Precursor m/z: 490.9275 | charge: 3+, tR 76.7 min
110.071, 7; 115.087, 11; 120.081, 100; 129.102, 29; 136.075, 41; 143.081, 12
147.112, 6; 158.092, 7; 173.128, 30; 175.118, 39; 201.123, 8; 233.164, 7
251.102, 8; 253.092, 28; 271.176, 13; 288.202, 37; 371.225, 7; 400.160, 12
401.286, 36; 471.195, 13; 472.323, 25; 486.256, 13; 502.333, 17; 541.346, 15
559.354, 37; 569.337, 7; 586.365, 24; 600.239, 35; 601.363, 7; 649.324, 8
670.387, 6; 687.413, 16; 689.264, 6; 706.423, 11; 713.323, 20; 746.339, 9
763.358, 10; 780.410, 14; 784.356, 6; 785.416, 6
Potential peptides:
  DHFAELATNAILR: 0.99
PTMs: none; Elemental formula: C65H103N19O20; Mass error: -1.4 ppm; Protein match: T-complex protein 1 subunit beta (CCT2, P39076)
Interpreted peaks:
175.118,y1
288.202,y2
401.286,y3
472.323,y4
586.365,y5
687.413,y6
253.092,b2
400.160,b3
471.195,b4
600.239,b5
713.323,b6
784.356,b7
158.092,y1-17
271.176,y2-17
569.337,y5-17
670.387,y6-17
110.071,immonium H
120.081,immonium F

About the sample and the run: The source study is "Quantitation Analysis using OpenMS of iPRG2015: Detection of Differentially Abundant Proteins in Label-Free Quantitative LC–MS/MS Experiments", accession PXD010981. Sample organism: Saccharomyces cerevisiae. Recorded for this sample: strain: S288c (ATCC 204508); material: tryptic digest of whole cells with spiked-in protein digests; spike-in mixture: sample 1. Protease for the digest: trypsin. Precursors were fragmented using HCD; instrument: Q Exactive.